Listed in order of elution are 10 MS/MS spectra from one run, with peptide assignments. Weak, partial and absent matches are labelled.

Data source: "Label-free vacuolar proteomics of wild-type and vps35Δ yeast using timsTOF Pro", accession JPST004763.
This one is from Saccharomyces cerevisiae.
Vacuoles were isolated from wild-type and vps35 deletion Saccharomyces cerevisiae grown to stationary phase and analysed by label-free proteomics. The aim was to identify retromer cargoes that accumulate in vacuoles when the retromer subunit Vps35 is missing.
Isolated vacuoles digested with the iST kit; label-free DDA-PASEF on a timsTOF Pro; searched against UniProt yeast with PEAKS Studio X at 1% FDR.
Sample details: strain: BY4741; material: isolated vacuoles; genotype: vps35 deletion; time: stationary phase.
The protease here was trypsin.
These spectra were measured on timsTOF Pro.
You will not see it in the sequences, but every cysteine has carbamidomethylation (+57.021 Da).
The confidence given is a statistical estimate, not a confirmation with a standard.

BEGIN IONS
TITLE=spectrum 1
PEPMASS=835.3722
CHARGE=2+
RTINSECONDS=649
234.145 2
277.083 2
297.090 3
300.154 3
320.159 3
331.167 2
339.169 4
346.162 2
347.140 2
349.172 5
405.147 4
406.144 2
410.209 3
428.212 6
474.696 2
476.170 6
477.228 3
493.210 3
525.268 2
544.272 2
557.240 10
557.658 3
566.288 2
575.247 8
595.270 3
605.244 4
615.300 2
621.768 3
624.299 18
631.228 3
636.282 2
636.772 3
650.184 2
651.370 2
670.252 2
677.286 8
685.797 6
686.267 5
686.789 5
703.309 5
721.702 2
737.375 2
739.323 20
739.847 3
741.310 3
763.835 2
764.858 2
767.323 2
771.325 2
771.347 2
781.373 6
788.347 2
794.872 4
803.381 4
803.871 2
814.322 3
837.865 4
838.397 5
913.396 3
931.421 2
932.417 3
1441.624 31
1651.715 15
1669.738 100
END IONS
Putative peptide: EVAQM[+15.9949]EQVDFQDSK
P(correct): 0.99
Alternatives: none
Elemental formula: C69H108N18O28S | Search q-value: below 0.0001 | Organism: Saccharomyces cerevisiae
Marked peaks: y2 at 234.145, b3 at 300.154, y3-H2O at 331.167, AQM[+15.9949] internal at 347.140, y3 at 349.172, QM[+15.9949]E internal at 405.147, b4-H2O at 410.209, b4 at 428.212, y4 at 477.228, b5-H2O at 557.240, b5 at 575.247, y10^2 at 621.768, y5 at 624.299, y11-NH3^2 at 677.286, y11^2 at 685.797, y6 at 739.323, y7 at 838.397, b8-H2O at 913.396, b8 at 931.421, y12 at 1441.624, precursor at 1669.738

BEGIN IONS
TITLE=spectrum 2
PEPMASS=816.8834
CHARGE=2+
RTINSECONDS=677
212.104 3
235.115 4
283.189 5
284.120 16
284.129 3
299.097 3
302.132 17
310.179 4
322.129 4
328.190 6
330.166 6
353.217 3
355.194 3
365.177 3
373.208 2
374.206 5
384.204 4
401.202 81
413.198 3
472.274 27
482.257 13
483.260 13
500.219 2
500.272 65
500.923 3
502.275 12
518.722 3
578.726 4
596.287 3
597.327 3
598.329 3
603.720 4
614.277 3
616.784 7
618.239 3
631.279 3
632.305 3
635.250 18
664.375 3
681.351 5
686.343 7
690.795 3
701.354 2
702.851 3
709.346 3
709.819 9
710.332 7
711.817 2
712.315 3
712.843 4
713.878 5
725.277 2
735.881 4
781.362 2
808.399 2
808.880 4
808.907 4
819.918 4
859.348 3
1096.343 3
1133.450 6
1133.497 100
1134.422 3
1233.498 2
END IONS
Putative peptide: ATEVVPSSNIDDEEK
P(correct): 0.90
Alternatives: none
Elemental formula: C67H109N17O30 | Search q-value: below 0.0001 | Organism: Saccharomyces cerevisiae
Marked peaks: b3-H2O at 284.120, b3 at 302.132, TEV internal at 330.166, a4 at 373.208, b4 at 401.202, a5 at 472.274, b5-H2O at 482.257, b5 at 500.272, y9^2 at 518.722, b6 at 597.327, PSSNID internal at 614.277, y11^2 at 616.784, y5 at 635.250, y14^2 at 781.362, y10 at 1133.497

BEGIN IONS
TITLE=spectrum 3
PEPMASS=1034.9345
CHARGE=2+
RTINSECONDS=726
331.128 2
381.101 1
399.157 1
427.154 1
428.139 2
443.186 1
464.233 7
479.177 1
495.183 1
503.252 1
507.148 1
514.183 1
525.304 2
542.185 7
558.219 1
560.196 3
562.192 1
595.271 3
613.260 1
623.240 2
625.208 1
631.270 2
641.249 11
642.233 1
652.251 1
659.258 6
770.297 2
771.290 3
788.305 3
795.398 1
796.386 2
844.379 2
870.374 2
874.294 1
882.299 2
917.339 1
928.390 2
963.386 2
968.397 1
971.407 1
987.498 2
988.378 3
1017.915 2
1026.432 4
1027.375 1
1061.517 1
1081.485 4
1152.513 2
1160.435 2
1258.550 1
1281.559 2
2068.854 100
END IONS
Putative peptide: ESNNDVEEAGDNSLMESTK
P(correct): 0.99
Alternatives: none
Elemental formula: C80H129N23O39S | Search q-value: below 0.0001 | Organism: Saccharomyces cerevisiae
Marked peaks: b3 at 331.128, b4-H2O at 427.154, b4-NH3 at 428.139, NNDV internal at 443.186, y4 at 464.233, b5-H2O at 542.185, b5 at 560.196, y5 at 595.271, a6 at 631.270, b6-H2O at 641.249, b6-NH3 at 642.233, b6 at 659.258, b7-H2O at 770.297, b7-NH3 at 771.290, b7 at 788.305, y7 at 795.398, b8 at 917.339, b9 at 988.378, precursor-NH3^2 at 1026.432, y10 at 1081.485, y11 at 1152.513, b11 at 1160.435, y12 at 1281.559, precursor at 2068.854

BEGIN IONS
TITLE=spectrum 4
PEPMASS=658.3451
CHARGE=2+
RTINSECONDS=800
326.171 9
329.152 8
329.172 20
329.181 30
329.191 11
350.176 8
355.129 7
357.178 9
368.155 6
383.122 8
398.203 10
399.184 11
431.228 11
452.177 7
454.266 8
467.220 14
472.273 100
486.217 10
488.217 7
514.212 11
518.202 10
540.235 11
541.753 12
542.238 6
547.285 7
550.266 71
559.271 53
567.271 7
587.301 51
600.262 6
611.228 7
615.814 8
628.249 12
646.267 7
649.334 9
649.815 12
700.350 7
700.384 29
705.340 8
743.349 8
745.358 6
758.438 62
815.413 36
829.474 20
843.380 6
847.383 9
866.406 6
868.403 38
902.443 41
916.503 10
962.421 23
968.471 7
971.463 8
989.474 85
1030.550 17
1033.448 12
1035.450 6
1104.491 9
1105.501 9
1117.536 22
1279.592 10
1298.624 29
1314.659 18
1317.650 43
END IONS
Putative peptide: DAVNSAPSNSLLK
P(correct): 0.90
Alternatives: none
Elemental formula: C55H94N16O21 | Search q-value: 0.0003 | Organism: Saccharomyces cerevisiae
Marked peaks: b6-H2O at 540.235, precursor-H2O^2 at 649.334, y7 at 758.438, y8 at 829.474, y9 at 916.503, y10 at 1030.550

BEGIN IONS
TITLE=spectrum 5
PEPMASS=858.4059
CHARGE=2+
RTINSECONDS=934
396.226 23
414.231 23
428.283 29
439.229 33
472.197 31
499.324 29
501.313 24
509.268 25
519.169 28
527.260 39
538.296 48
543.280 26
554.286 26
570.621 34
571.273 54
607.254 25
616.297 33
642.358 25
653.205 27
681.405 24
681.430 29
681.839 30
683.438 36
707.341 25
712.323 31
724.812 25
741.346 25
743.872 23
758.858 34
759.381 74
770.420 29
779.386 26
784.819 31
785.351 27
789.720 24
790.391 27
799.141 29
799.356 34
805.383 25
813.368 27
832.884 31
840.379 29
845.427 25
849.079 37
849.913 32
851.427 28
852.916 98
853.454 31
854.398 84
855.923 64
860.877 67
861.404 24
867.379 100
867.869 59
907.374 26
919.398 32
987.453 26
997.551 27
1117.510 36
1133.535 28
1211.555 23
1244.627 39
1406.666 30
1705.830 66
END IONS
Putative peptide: VAGDEVANCVYVYTR
P(correct): 0.90
Alternatives: none
Elemental formula: C74H114N20O25S | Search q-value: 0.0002 | Organism: Saccharomyces cerevisiae
Marked peaks: y3 at 439.229, b5 at 472.197, y4 at 538.296, a6 at 543.280, b6 at 571.273, y10 at 1244.627

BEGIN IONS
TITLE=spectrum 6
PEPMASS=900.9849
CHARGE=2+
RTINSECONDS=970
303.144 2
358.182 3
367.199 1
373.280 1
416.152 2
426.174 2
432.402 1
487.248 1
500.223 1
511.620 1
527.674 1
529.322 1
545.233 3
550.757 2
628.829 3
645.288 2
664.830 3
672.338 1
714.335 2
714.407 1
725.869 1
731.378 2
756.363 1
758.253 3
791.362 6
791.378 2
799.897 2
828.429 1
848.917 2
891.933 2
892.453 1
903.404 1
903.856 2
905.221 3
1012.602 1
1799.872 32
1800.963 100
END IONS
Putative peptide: YRENLDPVLNNINVK
P(correct): 0.60
Alternatives: none
Marked peaks: b2-NH3 at 303.144, b11^2 at 664.830, b6 at 791.362, precursor-NH3^2 at 892.453, precursor at 1800.963

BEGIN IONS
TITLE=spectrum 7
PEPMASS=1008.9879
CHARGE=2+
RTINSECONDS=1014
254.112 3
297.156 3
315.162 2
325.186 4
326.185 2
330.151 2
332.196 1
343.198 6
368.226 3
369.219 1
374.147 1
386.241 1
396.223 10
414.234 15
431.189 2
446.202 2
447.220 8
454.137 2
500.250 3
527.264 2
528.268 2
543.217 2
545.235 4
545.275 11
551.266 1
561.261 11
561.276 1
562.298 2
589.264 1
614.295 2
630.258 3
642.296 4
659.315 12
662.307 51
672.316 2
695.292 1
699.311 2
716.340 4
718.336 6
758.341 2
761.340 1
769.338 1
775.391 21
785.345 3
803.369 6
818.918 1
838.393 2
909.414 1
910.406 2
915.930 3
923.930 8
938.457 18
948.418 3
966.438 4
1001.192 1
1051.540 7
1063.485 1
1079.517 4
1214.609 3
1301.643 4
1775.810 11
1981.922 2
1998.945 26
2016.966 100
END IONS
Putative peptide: AVATAMNGSYLYITNDQGK
P(correct): 0.99
Alternatives: none
Elemental formula: C87H137N23O30S | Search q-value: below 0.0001 | Organism: Saccharomyces cerevisiae
Marked peaks: y3-NH3 at 315.162, b4-H2O at 325.186, y3 at 332.196, b4 at 343.198, AMNG internal at 374.147, a5 at 386.241, b5-H2O at 396.223, b5 at 414.234, y4 at 447.220, b6-H2O at 527.264, b6 at 545.275, y5 at 561.261, b7-NH3 at 642.296, b7 at 659.315, y6 at 662.307, b8-NH3 at 699.311, b8 at 716.340, y7 at 775.391, b9 at 803.369, y17^2 at 923.930, y8 at 938.457, b10-H2O at 948.418, b10 at 966.438, y9 at 1051.540, b11 at 1079.517, y10 at 1214.609, y11 at 1301.643, y16 at 1775.810, precursor at 2016.966

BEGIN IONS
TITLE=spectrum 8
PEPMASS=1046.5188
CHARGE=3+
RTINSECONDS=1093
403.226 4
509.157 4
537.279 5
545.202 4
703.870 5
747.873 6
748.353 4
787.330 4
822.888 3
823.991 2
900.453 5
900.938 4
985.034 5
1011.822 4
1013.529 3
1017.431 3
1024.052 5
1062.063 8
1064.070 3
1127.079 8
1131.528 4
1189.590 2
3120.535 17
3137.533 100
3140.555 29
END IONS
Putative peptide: ADNQDLETQPLLRPNTEESQLLNDEVR
P(correct): 0.60
Alternatives: none
Marked peaks: y3 at 403.226, y9^2 at 537.279, b13^2 at 747.873, y15^2 at 900.453, y17^2 at 1013.529, y18^2 at 1062.063, b20-H2O^2 at 1131.528, precursor at 3137.533

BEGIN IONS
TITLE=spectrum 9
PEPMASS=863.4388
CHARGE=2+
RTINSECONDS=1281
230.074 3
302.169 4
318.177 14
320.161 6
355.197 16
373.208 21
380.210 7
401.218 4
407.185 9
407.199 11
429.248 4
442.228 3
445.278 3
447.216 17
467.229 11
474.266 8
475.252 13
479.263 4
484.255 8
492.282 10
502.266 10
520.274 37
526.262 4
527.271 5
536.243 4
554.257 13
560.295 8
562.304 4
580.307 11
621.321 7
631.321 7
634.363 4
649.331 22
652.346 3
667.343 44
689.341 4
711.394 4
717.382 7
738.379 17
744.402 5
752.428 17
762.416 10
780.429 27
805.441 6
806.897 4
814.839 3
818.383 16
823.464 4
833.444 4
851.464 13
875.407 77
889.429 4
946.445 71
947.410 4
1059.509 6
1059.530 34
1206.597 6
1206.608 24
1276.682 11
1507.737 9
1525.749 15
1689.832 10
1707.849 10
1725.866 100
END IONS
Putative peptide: ISTAFFIAGEELEGNK
P(correct): 0.99
Alternatives: none
Elemental formula: C78H120N18O26 | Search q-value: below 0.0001 | Organism: Saccharomyces cerevisiae
Marked peaks: b3 at 302.169, y3 at 318.177, TAF internal at 320.161, b4-H2O at 355.197, b4 at 373.208, y4 at 447.216, TAFF internal at 467.229, AFFI internal at 479.263, a5 at 492.282, b5-H2O at 502.266, b5 at 520.274, y5 at 560.295, b6-H2O at 649.331, b6 at 667.343, y6 at 689.341, a7 at 752.428, b7-H2O at 762.416, b7 at 780.429, y15^2 at 806.897, y7 at 818.383, a8 at 823.464, b8-H2O at 833.444, b8 at 851.464, y8 at 875.407, y9 at 946.445, y10 at 1059.530, y11 at 1206.597, y14-H2O at 1507.737, y14 at 1525.749, precursor at 1725.866

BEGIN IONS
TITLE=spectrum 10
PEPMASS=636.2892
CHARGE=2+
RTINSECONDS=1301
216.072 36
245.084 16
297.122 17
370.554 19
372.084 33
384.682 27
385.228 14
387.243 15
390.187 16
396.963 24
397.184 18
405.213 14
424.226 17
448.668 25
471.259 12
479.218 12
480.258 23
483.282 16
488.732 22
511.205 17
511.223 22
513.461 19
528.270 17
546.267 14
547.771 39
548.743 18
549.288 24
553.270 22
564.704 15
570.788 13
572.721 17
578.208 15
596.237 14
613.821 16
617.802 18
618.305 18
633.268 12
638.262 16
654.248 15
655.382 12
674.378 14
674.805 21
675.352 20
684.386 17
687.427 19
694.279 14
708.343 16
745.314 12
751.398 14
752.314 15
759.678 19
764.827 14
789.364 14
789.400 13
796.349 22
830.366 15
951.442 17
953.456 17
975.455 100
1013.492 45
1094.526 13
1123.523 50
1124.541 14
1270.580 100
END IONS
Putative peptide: KPPGFFDEGFM
P(correct): 0.90
Alternatives: none
Elemental formula: C61H82N12O16S | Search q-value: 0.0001 | Organism: Saccharomyces cerevisiae
Marked peaks: y2 at 297.122, b9-H2O^2 at 479.218, b6 at 674.378, b7 at 789.400, b9 at 975.455